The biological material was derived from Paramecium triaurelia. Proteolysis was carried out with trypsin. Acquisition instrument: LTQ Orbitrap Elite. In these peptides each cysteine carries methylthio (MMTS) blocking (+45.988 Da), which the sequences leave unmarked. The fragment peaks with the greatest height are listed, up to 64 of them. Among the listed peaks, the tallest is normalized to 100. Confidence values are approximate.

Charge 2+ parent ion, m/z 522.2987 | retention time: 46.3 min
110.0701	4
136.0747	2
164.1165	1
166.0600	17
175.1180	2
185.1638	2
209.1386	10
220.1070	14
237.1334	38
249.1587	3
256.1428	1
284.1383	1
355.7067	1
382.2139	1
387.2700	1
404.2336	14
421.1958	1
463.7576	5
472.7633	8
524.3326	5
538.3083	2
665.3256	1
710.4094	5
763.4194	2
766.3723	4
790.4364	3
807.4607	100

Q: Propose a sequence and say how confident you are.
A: VHPWHVLR [0.99]

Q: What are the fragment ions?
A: 175.1180 [y1+], 387.2700 [y3+], 524.3326 [y4+], 710.4094 [y5+], 355.7067 [y5++], 807.4607 [y6+], 404.2336 [y6++], 472.7633 [y7++], 237.1334 [b2+], 790.4364 [y6-NH3+], 209.1386 [a2+], 256.1428 [int(PW-CO)], 284.1383 [int(PW)], 421.1958 [int(HPW)], 110.0701 [H immonium]

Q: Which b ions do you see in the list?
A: b2.

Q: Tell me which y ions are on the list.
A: y1, y3, y4, y5, y6 and y7.

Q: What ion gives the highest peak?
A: m/z 807.4607 is y6+: the last 6 residues (PWHVLR), charge 1+.